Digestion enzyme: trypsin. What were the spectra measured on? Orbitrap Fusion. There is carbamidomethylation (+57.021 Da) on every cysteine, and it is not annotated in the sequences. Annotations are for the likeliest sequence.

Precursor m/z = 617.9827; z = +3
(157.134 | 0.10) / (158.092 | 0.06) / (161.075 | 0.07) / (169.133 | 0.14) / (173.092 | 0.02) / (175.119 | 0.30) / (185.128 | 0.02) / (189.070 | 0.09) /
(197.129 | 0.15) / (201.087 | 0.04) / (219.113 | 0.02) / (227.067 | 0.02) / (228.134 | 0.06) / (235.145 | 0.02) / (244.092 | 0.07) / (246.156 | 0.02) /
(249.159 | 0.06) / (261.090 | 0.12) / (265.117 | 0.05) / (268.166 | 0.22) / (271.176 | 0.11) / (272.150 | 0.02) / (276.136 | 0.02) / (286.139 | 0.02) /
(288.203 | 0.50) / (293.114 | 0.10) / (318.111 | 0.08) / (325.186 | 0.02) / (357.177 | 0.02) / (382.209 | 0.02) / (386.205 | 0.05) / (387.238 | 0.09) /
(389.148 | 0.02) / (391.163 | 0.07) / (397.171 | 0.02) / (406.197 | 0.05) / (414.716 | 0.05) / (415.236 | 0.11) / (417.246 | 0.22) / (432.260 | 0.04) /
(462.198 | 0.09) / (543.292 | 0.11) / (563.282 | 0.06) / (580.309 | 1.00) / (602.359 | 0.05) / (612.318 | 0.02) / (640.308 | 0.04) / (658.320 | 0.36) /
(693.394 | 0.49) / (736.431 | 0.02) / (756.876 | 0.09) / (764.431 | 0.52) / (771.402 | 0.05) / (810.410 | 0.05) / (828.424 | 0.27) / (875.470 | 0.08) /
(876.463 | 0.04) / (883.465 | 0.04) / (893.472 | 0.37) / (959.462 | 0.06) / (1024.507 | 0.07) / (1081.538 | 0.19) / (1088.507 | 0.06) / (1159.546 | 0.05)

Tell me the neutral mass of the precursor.
Evaluating 3 × (m/z − 1.00728) gives 1850.926 Da.

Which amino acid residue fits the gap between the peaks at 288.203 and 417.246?
That is a gap of 129.043, so it matches glutamate (E) (residue mass 129.043).

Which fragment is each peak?
175.119 -> y1 +R; 288.203 -> y2 +L; 417.246 -> y3 +E; 580.309 -> y4 +Y; 693.394 -> y5 +I; 764.431 -> y6 +A; 893.472 -> y7 +E; 1024.507 -> y8 +M; 1081.538 -> y9 +G; 197.129 -> b2 +PV; 268.166 -> b3 +A; 415.236 -> b4 +F; 543.292 -> b5 +Q; 658.320 -> b6 +D; 771.402 -> b7 +L; 828.424 -> b8 +G; 959.462 -> b9 +M; 1088.507 -> b10 +E; 1159.546 -> b11 +A; 158.092 -> y1-NH3; 271.176 -> y2-NH3; 563.282 -> y4-NH3; 875.470 -> y7-H2O; 640.308 -> b6-H2O; 810.410 -> b8-H2O; 169.133 -> a2; 387.238 -> a4; 157.134 -> internal-AI-CO; 161.075 -> internal-GM-CO; 173.092 -> internal-EA-CO; 185.128 -> internal-AI; 189.070 -> internal-GM; 201.087 -> internal-EA; 219.113 -> internal-AF; 244.092 -> internal-QD; 261.090 -> internal-ME; 265.117 -> internal-YE-CO; 276.136 -> internal-FQ; 286.139 -> internal-DLG; 293.114 -> internal-YE; 318.111 -> internal-GME; 357.177 -> internal-QDL; 389.148 -> internal-GMEA; 391.163 -> internal-FQD; 406.197 -> internal-IYE; 462.198 -> internal-AFQD

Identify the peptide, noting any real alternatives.
PVAFQDLGMEAIYELR
Certainty: confident, 99%

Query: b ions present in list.
b2, b3, b4, b5, b6, b7, b8, b9, b10 and b11.

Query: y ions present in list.
y1, y2, y3, y4, y5, y6, y7, y8 and y9.